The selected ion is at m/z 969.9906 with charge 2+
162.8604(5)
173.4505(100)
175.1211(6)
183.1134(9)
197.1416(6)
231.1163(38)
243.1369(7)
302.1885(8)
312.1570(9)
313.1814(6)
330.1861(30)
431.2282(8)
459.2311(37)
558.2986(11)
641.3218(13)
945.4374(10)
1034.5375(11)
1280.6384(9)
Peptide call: [+26.0157]-FGVEVTFVDTSNLEEVK
Reliability: 40%
Assignments: 231.1163 b2; 243.1369 internal LE; 302.1885 a3; 330.1861 b3; 459.2311 b4; 558.2986 b5

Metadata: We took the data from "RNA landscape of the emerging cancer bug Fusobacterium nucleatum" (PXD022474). The analysed material came from Fusobacterium nucleatum subsp. nucleatum ATCC 23726. The sample: strain: ATCC 23726. The digesting enzyme was trypsin. Spectra were recorded on Orbitrap Fusion using HCD fragmentation.